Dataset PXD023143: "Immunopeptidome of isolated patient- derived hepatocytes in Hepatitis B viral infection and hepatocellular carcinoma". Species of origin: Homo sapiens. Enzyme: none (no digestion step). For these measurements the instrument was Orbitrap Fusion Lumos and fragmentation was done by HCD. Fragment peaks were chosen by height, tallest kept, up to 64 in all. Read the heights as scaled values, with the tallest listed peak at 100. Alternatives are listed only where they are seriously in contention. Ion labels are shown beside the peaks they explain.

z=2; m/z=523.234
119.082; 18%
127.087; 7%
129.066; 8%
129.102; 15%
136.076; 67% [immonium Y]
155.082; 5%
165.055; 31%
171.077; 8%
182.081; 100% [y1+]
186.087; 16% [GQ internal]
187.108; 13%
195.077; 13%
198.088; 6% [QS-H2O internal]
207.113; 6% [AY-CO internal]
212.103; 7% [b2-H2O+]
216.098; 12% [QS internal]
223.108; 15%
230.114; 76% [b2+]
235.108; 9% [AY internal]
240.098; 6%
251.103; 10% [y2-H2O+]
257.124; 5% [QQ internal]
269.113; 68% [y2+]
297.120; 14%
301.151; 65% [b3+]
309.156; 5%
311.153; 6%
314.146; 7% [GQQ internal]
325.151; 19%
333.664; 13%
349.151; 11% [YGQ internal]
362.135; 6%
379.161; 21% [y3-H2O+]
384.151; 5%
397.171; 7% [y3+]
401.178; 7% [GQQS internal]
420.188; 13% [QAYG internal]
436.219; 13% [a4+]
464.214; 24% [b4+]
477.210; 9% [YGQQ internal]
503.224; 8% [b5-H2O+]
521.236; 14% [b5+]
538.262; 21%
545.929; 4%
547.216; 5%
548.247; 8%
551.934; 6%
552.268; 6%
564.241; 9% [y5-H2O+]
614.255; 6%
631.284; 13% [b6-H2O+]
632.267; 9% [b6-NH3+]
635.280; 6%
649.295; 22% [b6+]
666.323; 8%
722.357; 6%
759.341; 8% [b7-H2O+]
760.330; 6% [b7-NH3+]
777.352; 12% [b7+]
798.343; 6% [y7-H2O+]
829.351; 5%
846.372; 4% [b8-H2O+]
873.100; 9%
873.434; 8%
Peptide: TQAYGQQSY
Probability: 0.99
Elemental formula: C45H64N12O17 | Intensity explained: 69% | Cleavages seen: 7 of 8 | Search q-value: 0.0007 | Protein: RNA-binding protein EWS (EWSR1, Q01844) | Protein positions: 33-41 | Taxon: Homo sapiens | Measured neutral mass: 1044.453 Da